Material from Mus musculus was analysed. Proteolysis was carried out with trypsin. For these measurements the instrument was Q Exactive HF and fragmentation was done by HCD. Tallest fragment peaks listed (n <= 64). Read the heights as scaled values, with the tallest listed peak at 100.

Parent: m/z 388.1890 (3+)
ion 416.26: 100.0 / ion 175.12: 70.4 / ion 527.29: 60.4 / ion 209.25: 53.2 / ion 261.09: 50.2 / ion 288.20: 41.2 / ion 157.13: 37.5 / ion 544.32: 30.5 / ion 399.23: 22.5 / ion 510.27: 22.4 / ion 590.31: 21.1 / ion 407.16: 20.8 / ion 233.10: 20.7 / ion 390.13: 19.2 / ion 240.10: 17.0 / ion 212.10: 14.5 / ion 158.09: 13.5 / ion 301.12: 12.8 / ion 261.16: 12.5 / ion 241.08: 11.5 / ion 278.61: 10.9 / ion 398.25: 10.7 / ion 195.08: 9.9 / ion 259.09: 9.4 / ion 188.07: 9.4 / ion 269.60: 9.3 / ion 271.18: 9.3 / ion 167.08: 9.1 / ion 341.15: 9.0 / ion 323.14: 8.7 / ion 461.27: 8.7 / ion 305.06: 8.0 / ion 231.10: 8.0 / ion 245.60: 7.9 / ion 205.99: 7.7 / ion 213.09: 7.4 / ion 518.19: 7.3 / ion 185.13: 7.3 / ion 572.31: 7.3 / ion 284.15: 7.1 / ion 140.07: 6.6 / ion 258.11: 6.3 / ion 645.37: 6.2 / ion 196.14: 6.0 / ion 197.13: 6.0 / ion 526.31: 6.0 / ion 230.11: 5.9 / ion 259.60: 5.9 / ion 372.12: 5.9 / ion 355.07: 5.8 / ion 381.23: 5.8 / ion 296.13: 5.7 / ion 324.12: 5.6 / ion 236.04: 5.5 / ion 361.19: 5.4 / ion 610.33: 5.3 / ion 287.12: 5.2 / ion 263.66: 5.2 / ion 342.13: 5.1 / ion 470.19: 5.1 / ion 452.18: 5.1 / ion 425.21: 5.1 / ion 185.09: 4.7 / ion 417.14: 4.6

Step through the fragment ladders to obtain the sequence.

Neutral mass 1161.545 Da (precursor m/z 388.1890, 3+).

Reading the y ions from the C-terminus, with water plus a proton (19.018) as the start:
y1 175.12: +156.10 = R
y2 288.20: +113.08 = L/I
y3 416.26: +128.06 = Q
y4 544.32: +128.06 = Q
y5 645.37: +101.05 = T
Taking the last y ion from MH+ leaves 517.18 = a stretch of undetermined residues

b series | from N-terminus | start H+ (1.007):
b2 261.09: +260.08 = possibly E + M (order not shown)
b3 390.13: +129.04 = E
b4 518.19: +128.06 = Q

Putting the steps together: [260.08 Da]EQTQQLR. This is not a full sequence. Any L could be I.

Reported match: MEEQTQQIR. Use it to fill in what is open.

ME accounts for the 260.08 gap (calc. 260.083).
Whole peptide: calculated 1161.545 Da, measured 1161.545.

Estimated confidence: near certain, 99%
Assigned peaks: y1-NH3 (158.09), y1 (175.12), int QT-H2O (212.10), int QT (230.11), int EE-CO (231.10), a2 (233.10), int EQ-H2O (240.10), int EE-H2O (241.08), int EQ (258.11), int EE (259.09), b2 (261.09), y2-NH3 (271.18), y2 (288.20), b3-H2O (372.12), b3 (390.13), y3-H2O (398.25), y3-NH3 (399.23), y3 (416.26), b4 (518.19), y4-H2O (526.31), y4-NH3 (527.29), y4 (544.32), y5 (645.37)